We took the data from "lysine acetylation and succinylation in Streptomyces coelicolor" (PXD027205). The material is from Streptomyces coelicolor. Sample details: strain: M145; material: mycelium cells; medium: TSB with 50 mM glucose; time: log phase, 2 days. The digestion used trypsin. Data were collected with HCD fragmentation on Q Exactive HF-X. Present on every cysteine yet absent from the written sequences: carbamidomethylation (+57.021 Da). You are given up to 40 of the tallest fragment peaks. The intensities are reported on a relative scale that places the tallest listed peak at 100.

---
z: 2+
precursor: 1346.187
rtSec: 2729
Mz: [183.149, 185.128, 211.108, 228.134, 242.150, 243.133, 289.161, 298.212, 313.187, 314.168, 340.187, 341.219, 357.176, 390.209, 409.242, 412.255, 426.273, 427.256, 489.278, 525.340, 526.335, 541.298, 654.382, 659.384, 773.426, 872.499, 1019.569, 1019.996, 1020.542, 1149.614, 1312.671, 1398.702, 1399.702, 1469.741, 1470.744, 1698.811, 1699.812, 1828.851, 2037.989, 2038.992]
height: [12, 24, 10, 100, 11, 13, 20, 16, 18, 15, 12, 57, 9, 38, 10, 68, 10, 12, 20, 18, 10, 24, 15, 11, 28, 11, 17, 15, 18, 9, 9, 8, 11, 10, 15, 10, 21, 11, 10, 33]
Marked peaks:
* 228.134 = b2
* 412.255 = b4
* 341.219 = b3
* 390.209 = y4
* 773.426 = y7
* 185.128 = int(IA)
* 289.161 = y3
* 489.278 = y5
* 313.187 = int(QIA)
* 525.340 = b5
* 1019.569 = y9
* 298.212 = int(IAI)
* 1470.744 = y13 iso1
* 654.382 = b6
* 243.133 = int(IE)
* 427.256 = int(IAIE)
* 340.187 = int(IEP)
* 1399.702 = y12 iso1
* 872.499 = y8
* 659.384 = y6
* 242.150 = int(QI)
* 211.108 = b2-17
* 426.273 = int(QIAI)
* 1698.811 = y16
* 1469.741 = y13
* 2037.989 = y19
* 357.176 = int(IEGG)
* 1398.702 = y12
Suggested sequence: VQIAIEPIEGGDASYEFVNK(+42.01)VTGGR - very high
Calculated mass: 2690.3552 Da; Source protein: Elongation factor G 1 (fusA, P40173); Taxon: Streptomyces coelicolor; Precursor neutral mass: 2690.359 Da